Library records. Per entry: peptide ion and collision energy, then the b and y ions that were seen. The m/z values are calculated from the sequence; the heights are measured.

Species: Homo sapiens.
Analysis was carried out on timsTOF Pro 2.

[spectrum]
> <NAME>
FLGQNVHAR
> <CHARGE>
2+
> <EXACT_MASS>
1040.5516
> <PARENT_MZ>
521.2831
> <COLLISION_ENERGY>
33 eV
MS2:
246.156 (56) y2 / 261.160 (22) b2 / 318.181 (25) b3 / 383.215 (23) y3 / 482.283 (27) y4 /
596.326 (23) y5 / 659.351 (13) b6 / 724.385 (26) y6 / 781.406 (100) y7 / 796.410 (18) b7 /
894.490 (18) y8

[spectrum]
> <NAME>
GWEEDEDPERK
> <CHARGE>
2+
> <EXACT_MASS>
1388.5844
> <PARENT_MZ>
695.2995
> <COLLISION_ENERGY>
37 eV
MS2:
244.108 (85) b2 / 373.151 (22) b3 / 502.193 (22) b4 / 529.309 (100) y4 / 617.220 (35) b5 /
644.336 (28) y5 / 773.379 (41) y6 / 861.290 (21) b7 / 888.406 (44) y7 / 1017.448 (31) y8 /
1146.491 (22) y9

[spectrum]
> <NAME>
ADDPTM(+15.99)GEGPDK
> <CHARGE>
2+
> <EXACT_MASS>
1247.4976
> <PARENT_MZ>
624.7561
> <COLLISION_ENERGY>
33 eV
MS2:
302.098 (32) b3 / 399.151 (100) b4 / 416.214 (61) y4 / 602.278 (59) y6 / 647.234 (88) b6 /
749.313 (62) y7 / 833.298 (66) b8 / 850.361 (52) y8 / 947.414 (25) y9 / 1062.441 (58) y10

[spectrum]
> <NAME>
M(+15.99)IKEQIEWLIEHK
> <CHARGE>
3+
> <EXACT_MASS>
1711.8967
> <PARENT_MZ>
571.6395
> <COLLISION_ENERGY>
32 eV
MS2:
284.172 (100) y2 / 380.207 (51) b6^2 / 413.235 (81) y6^2 / 444.728 (85) b7^2 / 518.264 (44) b4 /
526.298 (93) y4 / 537.768 (54) b8^2 / 639.382 (27) y5 / 646.323 (79) b5 / 726.896 (52) y11^2 /
759.407 (49) b6 / 825.462 (32) y6 / 888.450 (82) b7 / 954.504 (40) y7 / 1074.529 (32) b8

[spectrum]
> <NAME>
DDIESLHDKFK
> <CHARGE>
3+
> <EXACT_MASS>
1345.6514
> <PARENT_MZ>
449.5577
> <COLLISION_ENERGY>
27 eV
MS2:
294.181 (11) y2 / 337.685 (59) y5^2 / 422.276 (29) y3 / 437.743 (11) y7^2 / 502.264 (47) y8^2 /
537.303 (32) y4 / 558.806 (100) y9^2 / 673.304 (42) b6 / 674.362 (76) y5 / 787.446 (25) y6 /
874.478 (25) y7 / 1003.521 (23) y8

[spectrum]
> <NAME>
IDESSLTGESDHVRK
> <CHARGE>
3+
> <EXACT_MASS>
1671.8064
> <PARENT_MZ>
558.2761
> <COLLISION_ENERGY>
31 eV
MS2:
229.118 (41) b2 / 303.214 (43) y2 / 358.161 (20) b3 / 435.725 (52) y7^2 / 464.236 (39) y8^2 /
514.760 (48) y9^2 / 539.341 (25) y4 / 571.302 (92) y10^2 / 614.818 (38) y11^2 / 654.368 (27) y5 /
658.334 (48) y12^2 / 722.855 (50) y13^2 / 741.400 (21) y6 / 780.368 (77) y14^2 / 870.443 (34) y7 /
927.464 (100) y8 / 1028.512 (50) y9 / 1141.596 (11) y10 / 1228.628 (30) y11

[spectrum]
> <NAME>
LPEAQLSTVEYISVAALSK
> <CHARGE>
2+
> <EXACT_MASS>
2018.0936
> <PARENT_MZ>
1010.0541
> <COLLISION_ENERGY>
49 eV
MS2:
347.229 (63) y3 / 411.224 (72) b4 / 489.303 (46) y5 / 588.372 (53) y6 / 652.366 (100) b6 /
675.404 (23) y7 / 788.488 (57) y8 / 951.551 (44) y9 / 1068.557 (51) b10 / 1080.594 (47) y10 /
1231.620 (41) b11 / 1280.710 (44) y12 / 1344.705 (30) b12 / 1367.742 (50) y13 / 1480.826 (59) y14

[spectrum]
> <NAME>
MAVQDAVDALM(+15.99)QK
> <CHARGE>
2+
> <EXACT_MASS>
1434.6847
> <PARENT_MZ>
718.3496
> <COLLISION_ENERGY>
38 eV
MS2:
302.153 (54) b3 / 606.328 (92) y5 / 616.276 (35) b6 / 715.344 (31) b7 / 721.355 (62) y6 /
820.423 (27) y7 / 830.371 (100) b8 / 891.460 (65) y8 / 1006.487 (44) y9 / 1134.546 (19) y10 /
1233.614 (37) y11 / 1304.651 (56) y12